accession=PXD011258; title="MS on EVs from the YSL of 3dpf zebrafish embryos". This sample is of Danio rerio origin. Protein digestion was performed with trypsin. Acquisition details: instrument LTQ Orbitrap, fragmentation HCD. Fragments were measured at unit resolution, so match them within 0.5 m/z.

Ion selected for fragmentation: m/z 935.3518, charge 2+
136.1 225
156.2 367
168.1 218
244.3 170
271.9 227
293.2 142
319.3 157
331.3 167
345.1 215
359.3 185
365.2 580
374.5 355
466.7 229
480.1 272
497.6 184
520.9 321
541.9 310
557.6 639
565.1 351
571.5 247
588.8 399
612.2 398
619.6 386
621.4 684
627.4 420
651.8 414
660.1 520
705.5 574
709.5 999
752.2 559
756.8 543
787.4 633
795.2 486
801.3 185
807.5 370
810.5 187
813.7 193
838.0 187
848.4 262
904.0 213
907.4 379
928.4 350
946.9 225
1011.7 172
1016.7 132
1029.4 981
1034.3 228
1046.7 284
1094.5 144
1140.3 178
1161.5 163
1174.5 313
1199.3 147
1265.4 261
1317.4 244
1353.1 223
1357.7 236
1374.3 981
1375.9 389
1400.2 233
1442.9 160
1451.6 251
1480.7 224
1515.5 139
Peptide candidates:
#1 YSNMGC(cam)QTSDNPC(cam)GAAH - 99%
Elemental formula: C72H108N24O29S3 | Cleavages seen: 9 of 16 | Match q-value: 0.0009 | From protein: Beta-sarcoglycan (sgcb, Q3ZB93) | Precursor neutral mass: 1868.689 Da | Order taken from the database: Y1-S2, C6-Q7, S9-N11, P12-C13, G14-A16
Peak annotations: 1029.4 [y10] | 1374.3 [y13] | 365.2 [b3] | 612.2 [y6] | 156.2 [y1] | 928.4 [y9] | 1317.4 [y12] | 810.5 [y15 2+] | 1515.5 [b13]